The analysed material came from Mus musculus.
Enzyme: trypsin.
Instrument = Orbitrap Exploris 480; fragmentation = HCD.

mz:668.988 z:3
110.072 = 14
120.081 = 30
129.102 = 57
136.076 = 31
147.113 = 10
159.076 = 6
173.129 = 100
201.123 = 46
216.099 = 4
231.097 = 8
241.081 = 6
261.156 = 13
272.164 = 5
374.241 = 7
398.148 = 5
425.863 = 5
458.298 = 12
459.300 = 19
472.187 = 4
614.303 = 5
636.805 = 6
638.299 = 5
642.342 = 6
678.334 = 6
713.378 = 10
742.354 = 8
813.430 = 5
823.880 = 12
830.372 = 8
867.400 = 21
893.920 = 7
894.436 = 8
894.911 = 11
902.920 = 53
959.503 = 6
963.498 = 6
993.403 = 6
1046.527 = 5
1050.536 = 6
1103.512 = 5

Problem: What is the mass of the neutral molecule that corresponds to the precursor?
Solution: The expression (m/z − 1.00728) × 3 evaluates to 2003.942 Da.

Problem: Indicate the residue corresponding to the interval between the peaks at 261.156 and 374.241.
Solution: Here the gap is 113.085, a match for leucine or isoleucine (L/I) with its residue mass of 113.084.

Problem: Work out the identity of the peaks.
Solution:
110.072	imm(H)
120.081	imm(F)
129.102	y1-H2O
136.076	imm(Y)
147.113	y1
159.076	internal AS
173.129	a2
201.123	b2
261.156	y2
272.164	b3
374.241	y3
642.342	y5
713.378	y6
742.354	y12²⁺
823.880	y13²⁺
867.400	y14²⁺
893.920	y15-H2O²⁺
902.920	y15²⁺
959.503	y8

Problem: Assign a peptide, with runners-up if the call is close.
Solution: {"SLASYEEEHFVAHMLNK": "99%"}

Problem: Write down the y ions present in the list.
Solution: y1, y2, y3, y5, y6, y8, y12, y13, y14 and y15.